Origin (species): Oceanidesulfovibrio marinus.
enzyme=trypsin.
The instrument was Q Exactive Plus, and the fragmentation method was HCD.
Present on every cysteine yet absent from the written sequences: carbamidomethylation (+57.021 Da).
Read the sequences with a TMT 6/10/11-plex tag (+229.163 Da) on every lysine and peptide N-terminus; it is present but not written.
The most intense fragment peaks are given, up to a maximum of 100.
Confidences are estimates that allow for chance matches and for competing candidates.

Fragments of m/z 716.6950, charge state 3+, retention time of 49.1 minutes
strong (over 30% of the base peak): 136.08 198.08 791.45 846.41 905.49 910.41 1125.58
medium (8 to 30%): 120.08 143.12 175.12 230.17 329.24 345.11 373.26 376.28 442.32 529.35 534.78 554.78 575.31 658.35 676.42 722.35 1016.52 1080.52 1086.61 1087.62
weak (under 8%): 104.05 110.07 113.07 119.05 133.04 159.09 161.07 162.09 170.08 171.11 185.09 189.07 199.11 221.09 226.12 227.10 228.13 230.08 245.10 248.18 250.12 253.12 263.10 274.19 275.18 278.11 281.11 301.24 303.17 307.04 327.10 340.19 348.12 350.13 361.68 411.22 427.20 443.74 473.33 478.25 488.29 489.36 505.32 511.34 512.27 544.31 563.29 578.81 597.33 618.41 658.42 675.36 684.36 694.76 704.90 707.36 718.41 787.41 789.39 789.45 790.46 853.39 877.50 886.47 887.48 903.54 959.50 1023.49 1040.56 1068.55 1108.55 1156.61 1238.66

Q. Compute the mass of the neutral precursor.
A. 2147.063 Da, from (m/z − 1.00728) × 3.

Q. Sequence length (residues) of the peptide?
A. The peptide has 17 residues.

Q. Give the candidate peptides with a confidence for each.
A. VISFDNYGIGMM[Oxidation]SDVVR
Match confidence: high, 98%

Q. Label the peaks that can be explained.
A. 136.08 [Imm-Y], 905.49 [b6], 846.41 [y8-CH4SO], 910.41 [y8], 791.45 [b5], 1125.58 [b8], 175.12 [y1], 442.32 [b2], 575.31 [y5], 120.08 [Imm-F], 529.35 [b3], 1016.52 [y10-CH4SO], 722.35 [y6], 230.17 [tag ion], 373.26 [y3], 1080.52 [y10], 676.42 [b4], 329.24 [b1], 658.35 [y6-CH4SO], 143.12 [int GI-CO], 274.19 [y2], 853.39 [y7], 263.10 [int FD], 1068.55 [b7], 230.08 [int DN], 1108.55 [b8-NH3], 959.50 [y9-CH4SO], 171.11 [int GI], 511.34 [b3-H2O], 789.39 [y7-CH4SO], 161.07 [int GM-CO], 1023.49 [y9], 658.42 [b4-H2O], 189.07 [int GM], 361.68 [y6++], 427.20 [y7++], 887.48 [b6-H2O], 104.05 [Imm-M], 1040.56 [a7], 301.24 [a1], 877.50 [a6], 250.12 [int NY-CO], 278.11 [int NY], 350.13 [int SFD], 228.13 [int GIG], 221.09 [int YG], 1238.66 [b9]

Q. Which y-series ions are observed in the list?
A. y1, y2, y3, y5, y6, y7, y8, y9 and y10.

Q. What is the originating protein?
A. Hydrogenase iron-sulfur subunit (E8L03_09640, A0ABX6NEY9), residues 603 to 619 (shared; other genes: 1).

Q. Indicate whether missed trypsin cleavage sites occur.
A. No missed cleavages.

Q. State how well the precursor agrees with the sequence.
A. The mass error is +1.8 ppm, as the calculated m/z is 716.6937.